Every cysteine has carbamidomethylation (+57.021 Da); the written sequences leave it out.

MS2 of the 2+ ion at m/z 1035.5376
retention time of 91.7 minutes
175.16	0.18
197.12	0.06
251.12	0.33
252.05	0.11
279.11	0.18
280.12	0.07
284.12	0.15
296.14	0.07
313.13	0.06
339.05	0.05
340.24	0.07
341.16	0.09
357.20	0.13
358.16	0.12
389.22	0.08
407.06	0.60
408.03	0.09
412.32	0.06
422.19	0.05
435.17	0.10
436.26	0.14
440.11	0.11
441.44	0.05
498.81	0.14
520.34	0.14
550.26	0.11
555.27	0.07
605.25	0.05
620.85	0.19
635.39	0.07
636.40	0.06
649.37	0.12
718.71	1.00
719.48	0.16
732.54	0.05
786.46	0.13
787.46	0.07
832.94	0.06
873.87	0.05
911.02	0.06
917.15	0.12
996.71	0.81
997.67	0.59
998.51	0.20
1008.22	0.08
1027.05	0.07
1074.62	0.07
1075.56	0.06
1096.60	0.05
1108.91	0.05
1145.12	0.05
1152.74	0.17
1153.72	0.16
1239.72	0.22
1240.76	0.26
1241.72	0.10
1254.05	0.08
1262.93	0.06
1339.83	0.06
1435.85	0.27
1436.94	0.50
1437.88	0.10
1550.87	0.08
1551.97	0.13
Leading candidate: DYQLDPVSGVPLHVDFLR
Estimated probability: 0.99
Could also be: -
Chemical formula: C95H144N24O28 | Monoisotopic mass: 2069.0582 Da | Error: +1.2 ppm | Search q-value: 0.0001 | Protein match: Large ribosomal subunit protein bL25 (rplY, A9W5L4) | Protein positions: 79-96 | Taxon: Methylorubrum extorquens | Precursor neutral mass: 2069.061 Da | Residues the ladder does not order: D1-Y2, G9-V10, P11-L12, F16-L17
Fragment ions: y1 175.16, a2 251.12, b2 279.11, b3-H2O 389.22, b3 407.06, b3 isotope 408.03, y3 435.17, b4 520.34, y4 550.26, b5 635.39, y5 649.37, y13++ 718.71, b6 732.54, y6 786.46, y6 isotope 787.46, y8 996.71, y8 isotope 997.67, b10 1074.62, b10 isotope 1075.56, y10 1152.74, y11 1239.72, y13 1435.85, y14 1550.87

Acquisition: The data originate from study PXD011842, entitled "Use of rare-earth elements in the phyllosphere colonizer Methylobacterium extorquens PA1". The sample is from Methylorubrum extorquens PA1. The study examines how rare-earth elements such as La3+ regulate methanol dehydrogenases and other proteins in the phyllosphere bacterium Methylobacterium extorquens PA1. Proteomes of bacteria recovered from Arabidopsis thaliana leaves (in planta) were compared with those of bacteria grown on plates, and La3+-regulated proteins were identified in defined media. The sample: strain: PA1; material: bacterial cells. Peptides were generated by digestion with trypsin. Acquired on Orbitrap Fusion with HCD. Fragment masses are of low resolution, good to about 0.5 m/z.